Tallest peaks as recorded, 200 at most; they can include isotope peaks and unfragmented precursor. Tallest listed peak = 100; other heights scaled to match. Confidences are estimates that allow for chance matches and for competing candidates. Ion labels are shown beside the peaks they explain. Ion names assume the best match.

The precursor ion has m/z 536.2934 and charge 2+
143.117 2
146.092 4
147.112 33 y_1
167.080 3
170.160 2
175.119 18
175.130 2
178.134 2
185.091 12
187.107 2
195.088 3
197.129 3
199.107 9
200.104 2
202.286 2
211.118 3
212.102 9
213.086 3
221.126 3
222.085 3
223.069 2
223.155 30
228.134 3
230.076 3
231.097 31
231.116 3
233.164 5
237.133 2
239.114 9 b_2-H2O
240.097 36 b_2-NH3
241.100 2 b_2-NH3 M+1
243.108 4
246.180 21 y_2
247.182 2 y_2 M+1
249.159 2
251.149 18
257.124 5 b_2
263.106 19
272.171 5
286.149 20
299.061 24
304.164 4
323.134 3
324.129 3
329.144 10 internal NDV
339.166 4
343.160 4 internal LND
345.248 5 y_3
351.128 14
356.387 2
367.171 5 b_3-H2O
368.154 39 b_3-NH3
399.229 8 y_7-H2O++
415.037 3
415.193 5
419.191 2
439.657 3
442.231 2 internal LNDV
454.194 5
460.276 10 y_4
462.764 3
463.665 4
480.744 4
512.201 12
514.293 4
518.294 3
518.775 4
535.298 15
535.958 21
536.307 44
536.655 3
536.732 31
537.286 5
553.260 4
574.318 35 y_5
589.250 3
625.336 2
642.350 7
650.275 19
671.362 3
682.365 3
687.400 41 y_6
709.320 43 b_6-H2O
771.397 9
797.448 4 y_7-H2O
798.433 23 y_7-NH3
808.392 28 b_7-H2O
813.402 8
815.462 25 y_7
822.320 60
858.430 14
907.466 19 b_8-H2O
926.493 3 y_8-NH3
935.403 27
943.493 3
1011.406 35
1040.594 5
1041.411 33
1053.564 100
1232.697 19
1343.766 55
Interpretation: QQQLNDVVK
Confidence: 0.99
PTMs: none
Monoisotopic mass: 1070.5720 Da
Intensity explained: 32%
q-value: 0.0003
From protein: Coilin (COIL, P38432)
Position in protein: 436-444
Order taken from the database: none

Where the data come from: Sample organism: Homo sapiens. Sample conditions: strain: HCT116; material: cells; treatment: doxorubicin and biotin; dose: doxorubicin 1 µM; biotin 50 µM; time: 24 h; medium: McCoy's 5A with dialyzed FBS; extract: streptavidin enrichment of biotinylated proteins. The protease here was trypsin. Acquisition was done on Q Exactive. Multiply charged fragments may be listed at their singly charged m/z, since the data were charge-deconvoluted.